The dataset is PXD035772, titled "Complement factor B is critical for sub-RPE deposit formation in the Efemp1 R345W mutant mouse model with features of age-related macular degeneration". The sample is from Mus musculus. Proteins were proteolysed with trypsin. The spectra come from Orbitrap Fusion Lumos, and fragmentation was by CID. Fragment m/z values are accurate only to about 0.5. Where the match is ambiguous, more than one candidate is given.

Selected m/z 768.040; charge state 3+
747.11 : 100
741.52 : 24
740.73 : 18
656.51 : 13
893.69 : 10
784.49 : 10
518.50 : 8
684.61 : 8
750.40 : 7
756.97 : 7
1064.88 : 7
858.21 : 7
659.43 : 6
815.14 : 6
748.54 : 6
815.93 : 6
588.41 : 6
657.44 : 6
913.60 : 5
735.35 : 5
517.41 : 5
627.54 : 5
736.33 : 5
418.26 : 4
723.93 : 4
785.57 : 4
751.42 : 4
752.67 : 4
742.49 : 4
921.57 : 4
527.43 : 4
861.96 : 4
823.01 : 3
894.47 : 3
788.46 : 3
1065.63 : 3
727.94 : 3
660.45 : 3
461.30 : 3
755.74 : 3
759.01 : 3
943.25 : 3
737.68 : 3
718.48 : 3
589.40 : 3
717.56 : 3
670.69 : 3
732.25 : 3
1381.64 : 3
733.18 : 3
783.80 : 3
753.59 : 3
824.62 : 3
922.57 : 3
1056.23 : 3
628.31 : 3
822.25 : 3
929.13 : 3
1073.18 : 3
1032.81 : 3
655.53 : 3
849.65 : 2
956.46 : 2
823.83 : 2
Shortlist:
* (tmt)-LALEQHNW(diox)NM(ox)EAAVQDR | 0.90
Chemical formula: C94[13C]4H153N28[15N]O33S
Explained intensity: 24%
Backbone bonds with an ion: 11 of 16
Protein: FAS-associated factor 2 (Faf2, Q3TDN2)
Location: 34-50
Taxon: Mus musculus
Stretches of unproven order: L1-L3, N7-W8, Q15-R17
Interpreted peaks: 418.26 [y3], 517.41 [y4], 527.43 [b3], 588.41 [y5], 627.54 [b8^2], 656.51 [b4], 657.44 [b4 13C], 659.43 [y6], 660.45 [y6 13C], 684.61 [b9^2], 784.49 [b5], 785.57 [b5 13C], 788.46 [y7], 893.69 [b13^2], 921.57 [b6], 922.57 [b6 13C], 1381.64 [y11]